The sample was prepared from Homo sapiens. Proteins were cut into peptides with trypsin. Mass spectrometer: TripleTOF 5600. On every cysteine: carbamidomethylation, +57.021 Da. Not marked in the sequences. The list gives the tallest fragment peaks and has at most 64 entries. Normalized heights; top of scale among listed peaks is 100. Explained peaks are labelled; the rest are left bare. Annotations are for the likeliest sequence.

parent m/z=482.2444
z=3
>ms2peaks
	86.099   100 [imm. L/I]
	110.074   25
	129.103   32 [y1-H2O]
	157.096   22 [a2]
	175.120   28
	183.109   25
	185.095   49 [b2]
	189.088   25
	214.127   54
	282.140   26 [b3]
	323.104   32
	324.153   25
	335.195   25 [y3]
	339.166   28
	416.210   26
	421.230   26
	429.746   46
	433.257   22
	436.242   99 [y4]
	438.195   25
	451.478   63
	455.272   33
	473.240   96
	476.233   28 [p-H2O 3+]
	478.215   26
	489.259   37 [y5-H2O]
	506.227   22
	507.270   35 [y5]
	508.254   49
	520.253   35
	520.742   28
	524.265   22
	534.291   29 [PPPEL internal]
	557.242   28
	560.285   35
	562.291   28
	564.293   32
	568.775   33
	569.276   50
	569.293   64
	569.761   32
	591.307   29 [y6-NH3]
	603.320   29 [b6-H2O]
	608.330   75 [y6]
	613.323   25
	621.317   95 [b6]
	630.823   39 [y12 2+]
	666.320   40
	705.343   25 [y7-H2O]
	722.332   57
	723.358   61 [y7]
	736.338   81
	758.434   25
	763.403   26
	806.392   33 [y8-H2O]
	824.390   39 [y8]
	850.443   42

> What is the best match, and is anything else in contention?
SPPPELTDTATSTK
Probability correct: 0.99
Lower-ranked matches: nothing close

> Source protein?
Proliferation marker protein Ki-67 (MKI67, P46013), residues 2588 to 2601.

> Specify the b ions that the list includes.
b2, b3 and b6.